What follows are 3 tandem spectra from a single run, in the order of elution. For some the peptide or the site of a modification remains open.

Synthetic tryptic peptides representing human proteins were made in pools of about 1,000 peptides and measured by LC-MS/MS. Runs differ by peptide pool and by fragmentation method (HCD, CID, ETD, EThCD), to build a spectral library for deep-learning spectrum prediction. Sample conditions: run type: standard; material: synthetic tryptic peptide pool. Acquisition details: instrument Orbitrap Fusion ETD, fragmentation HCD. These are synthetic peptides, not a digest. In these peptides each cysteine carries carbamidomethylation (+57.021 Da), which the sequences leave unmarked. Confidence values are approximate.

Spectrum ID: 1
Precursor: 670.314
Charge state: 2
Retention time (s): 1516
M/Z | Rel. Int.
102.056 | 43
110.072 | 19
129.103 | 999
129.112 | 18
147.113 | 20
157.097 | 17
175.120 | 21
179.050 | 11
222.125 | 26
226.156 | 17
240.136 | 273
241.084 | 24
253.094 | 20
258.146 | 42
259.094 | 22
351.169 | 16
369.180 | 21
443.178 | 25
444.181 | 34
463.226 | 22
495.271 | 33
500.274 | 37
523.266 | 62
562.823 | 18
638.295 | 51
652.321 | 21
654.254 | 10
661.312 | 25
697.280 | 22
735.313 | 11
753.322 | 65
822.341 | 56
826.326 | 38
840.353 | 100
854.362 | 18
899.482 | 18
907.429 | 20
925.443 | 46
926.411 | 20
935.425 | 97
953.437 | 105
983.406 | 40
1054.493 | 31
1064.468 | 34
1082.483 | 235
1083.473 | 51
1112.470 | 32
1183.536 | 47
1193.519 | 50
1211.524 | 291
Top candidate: VGASAHDDSLEE[Dehydrated]K - 90%
PTMs: dehydration on E12 | Calculated monoisotopic mass: 1338.6052 Da
Identified fragments: 102.056 = Imm-E; 110.072 = Imm-H; 129.103 = a2; 147.113 = y1; 157.097 = b2; 240.136 = y2-H2O; 241.084 = int(EE[Dehydrated]); 253.094 = int(HD); 258.146 = y2; 369.180 = y3-H2O; 495.271 = a6; 500.274 = y4; 523.266 = b6; 638.295 = b7; 661.312 = p-H2O++; 735.313 = b8-H2O; 753.322 = b8; 822.341 = b9-H2O; 840.353 = b9; 925.443 = a10; 935.425 = b10-H2O; 953.437 = b10; 1054.493 = a11; 1064.468 = b11-H2O; 1082.483 = b11; 1083.473 = b11 M+1; 1183.536 = y11; 1193.519 = b12

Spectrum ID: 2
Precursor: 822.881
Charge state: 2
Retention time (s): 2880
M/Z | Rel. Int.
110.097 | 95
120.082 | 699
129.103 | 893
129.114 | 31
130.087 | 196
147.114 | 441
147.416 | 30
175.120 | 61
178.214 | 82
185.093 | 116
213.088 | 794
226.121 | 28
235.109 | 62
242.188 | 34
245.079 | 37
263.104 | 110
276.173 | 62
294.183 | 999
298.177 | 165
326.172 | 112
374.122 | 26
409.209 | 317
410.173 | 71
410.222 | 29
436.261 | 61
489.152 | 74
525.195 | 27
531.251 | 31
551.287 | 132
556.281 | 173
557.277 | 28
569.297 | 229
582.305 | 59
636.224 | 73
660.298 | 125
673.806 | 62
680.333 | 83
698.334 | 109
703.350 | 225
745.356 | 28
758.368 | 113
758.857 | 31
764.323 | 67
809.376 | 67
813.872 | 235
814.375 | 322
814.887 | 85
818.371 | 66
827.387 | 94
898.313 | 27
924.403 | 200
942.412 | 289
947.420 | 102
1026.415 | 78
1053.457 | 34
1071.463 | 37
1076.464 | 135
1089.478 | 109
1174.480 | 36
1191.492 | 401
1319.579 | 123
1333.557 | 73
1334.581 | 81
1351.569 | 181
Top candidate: [Delta:H(2)C(2)]-EGLKDEEDFFDFK - 90%
PTMs: an acetaldehyde adduct on the N-terminus | Calculated monoisotopic mass: 1643.7355 Da
Identified fragments: 120.082 = Imm-F; 129.103 = y1-H2O; 130.087 = y1-NH3; 147.114 = y1; 185.093 = a2; 213.088 = b2; 235.109 = int(DF-CO); 242.188 = int(LK); 245.079 = int(DE); 263.104 = int(DF); 276.173 = y2-H2O; 294.183 = y2; 298.177 = a3; 326.172 = b3; 374.122 = int(DEE); 409.209 = y3; 410.173 = int(DFF); 436.261 = b4-H2O; 489.152 = int(DEED); 525.195 = int(DFFD); 551.287 = b5-H2O; 556.281 = y4; 557.277 = y4 M+1; 569.297 = b5; 660.298 = y10++; 680.333 = b6-H2O; 698.334 = b6; 703.350 = y5; 745.356 = y12++; 809.376 = b7-H2O; 813.872 = p-H2O++; 814.375 = p-NH3++; 814.887 = p-NH3++ M+1; 818.371 = y6; 827.387 = b7; 924.403 = b8-H2O; 942.412 = b8; 947.420 = y7; 1071.463 = b9-H2O; 1076.464 = y8; 1089.478 = b9; 1191.492 = y9; 1319.579 = y10; 1333.557 = b11-H2O; 1334.581 = b11-H2O M+1; 1351.569 = b11

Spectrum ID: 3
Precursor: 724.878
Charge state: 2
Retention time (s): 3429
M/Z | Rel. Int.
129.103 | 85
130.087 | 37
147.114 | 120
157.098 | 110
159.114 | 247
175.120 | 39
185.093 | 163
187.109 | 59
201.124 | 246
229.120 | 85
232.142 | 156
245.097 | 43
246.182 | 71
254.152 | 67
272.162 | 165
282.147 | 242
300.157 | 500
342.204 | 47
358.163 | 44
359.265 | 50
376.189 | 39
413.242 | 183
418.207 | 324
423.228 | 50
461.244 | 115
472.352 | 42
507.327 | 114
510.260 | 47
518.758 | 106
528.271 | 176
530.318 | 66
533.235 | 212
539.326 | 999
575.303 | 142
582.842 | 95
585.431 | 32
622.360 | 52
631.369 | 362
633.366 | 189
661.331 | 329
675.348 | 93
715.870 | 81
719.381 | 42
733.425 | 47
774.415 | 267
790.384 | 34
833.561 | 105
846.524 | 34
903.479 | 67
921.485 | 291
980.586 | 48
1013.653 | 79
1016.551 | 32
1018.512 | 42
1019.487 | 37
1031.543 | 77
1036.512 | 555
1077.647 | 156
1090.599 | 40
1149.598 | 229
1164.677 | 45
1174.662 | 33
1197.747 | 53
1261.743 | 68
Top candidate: [Acetyl]-GSLLDFLKDGEGR - 80%; alternatively something unlisted - 20%
Identified fragments: 175.120 = y1; 201.124 = int(SL); 229.120 = int(LD); 232.142 = y2; 272.162 = a3; 282.147 = b3-H2O; 300.157 = b3; 342.204 = int(LLD); 376.189 = int(LDF); 413.242 = b4; 418.207 = y4; 461.244 = y8++; 510.260 = b5-H2O; 518.758 = y9++; 528.271 = b5; 533.235 = y5; 575.303 = y10++; 661.331 = y6; 715.870 = p-H2O++; 774.415 = y7; 903.479 = y8-H2O; 921.485 = y8; 1019.487 = y9-NH3; 1031.543 = b9; 1036.512 = y9; 1149.598 = y10